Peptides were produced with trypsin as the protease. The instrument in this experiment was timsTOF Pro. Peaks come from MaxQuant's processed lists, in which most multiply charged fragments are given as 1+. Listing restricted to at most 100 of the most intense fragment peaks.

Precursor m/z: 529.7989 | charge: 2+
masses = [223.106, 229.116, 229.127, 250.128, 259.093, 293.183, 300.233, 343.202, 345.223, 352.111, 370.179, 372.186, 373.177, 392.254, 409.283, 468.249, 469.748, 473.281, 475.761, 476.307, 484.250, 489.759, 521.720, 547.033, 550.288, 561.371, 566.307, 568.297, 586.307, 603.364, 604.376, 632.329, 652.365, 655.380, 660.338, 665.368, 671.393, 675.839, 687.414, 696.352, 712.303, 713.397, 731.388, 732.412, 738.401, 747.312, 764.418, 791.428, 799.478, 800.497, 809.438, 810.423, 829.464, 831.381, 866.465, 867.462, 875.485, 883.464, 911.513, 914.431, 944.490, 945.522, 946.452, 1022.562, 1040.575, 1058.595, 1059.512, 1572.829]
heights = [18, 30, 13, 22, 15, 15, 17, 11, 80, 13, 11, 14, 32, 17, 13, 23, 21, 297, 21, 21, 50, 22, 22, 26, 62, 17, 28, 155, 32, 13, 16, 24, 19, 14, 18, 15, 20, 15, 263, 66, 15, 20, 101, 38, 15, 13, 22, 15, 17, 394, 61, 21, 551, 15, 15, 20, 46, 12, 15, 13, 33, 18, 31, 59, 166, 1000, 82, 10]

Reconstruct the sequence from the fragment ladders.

For precursor m/z 529.7989 and charge 2+: neutral mass 1057.583 Da.

y series from the C-terminal end, starting value H2O + H+ (19.018):
y ion 345.223: +326.205 = a gap of unknown composition
y ion 473.281: +128.058 = Q
y ion 687.414: +214.133 = a gap that fits L/I + T (order open)
y ion 800.497: +113.083 = L/I
Taking the last y ion from MH+ leaves 258.09 = maybe E + E

b ladder, starting at 1.007 for a proton, read from the N-terminus:
b2 259.093: +258.086 = maybe E + E
b ion 586.307: +327.214 = a gap of unknown composition

That gives <gap 258.086>L<gap 214.133>Q<gap 326.205>; these steps do not settle the rest. I and L are not distinguished.

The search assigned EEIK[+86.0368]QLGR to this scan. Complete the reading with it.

EE accounts for the 258.086 gap (calc. 258.085).
K[+86.0368] accounts for the 214.133 gap (calc. 214.132).
LGR accounts for the 326.205 gap (calc. 326.207).
Its calculated mass is 1057.577 Da, and the precursor gives 1057.583.

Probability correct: 0.90
Annotation:
* 800.50 = y6
* 473.28 = y4
* 687.41 = y5
* 568.30 = b4-H2O
* 345.22 = y3
* 696.35 = b5-H2O
* 809.44 = b6-H2O
* 586.31 = b4
* 810.42 = b6-NH3
* 866.47 = b7-H2O
* 259.09 = b2